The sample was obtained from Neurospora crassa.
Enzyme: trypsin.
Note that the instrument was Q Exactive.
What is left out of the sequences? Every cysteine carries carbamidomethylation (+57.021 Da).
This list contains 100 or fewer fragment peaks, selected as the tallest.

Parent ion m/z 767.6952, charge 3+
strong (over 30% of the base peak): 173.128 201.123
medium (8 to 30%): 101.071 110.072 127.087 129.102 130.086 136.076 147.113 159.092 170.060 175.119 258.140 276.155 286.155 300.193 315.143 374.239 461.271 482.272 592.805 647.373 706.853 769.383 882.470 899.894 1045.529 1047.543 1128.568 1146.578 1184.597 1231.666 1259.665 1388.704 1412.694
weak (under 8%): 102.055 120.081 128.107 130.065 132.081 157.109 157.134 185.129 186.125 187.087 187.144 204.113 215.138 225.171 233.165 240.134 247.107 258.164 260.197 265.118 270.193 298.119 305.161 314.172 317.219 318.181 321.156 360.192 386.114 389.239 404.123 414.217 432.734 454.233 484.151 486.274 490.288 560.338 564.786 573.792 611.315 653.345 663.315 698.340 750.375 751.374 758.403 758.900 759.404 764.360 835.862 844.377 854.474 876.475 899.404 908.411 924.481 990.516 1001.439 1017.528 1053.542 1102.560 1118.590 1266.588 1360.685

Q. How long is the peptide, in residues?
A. The peptide has 21 residues.

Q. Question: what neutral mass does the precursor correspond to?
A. 2300.064 Da, the result of (m/z minus 1.00728) times 3.

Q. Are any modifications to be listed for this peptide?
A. Negative.

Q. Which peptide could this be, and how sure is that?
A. TVVWQCDPMHGNTQSVSGGIK
Confidence: 0.99

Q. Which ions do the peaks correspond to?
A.
101.07 Q immonium
110.07 H immonium
129.10 y1-H2O
130.09 y1-NH3
147.11 y1
159.09 W immonium
173.13 a2
201.12 b2
260.20 y2
286.16 int(VW)
300.19 b3
315.14 int(WQ)
317.22 y3
374.24 y4
404.12 int(QCD)
461.27 y5
486.27 b4
560.34 y6
592.81 y12²⁺
647.37 y7
698.34 y14-NH3²⁺
706.85 y14²⁺
758.40 y8-NH3
764.36 y15²⁺
835.86 y16-NH3²⁺
844.38 y16²⁺
876.48 y9
899.40 y17-H2O²⁺
899.89 y17-NH3²⁺
908.41 y17²⁺
990.52 y10
1001.44 y18²⁺
1047.54 y11
1184.60 y12
1412.69 y14

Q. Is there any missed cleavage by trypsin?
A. No, none.

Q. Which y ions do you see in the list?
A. y1, y2, y3, y4, y5, y6, y7, y9, y10, y11, y12, y14, y15, y16, y17 and y18.

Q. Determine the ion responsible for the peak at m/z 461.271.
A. Ion y5 is the peak at m/z 461.271: the last 5 residues (SGGIK), charge 1+.

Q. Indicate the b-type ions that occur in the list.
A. b2, b3 and b4.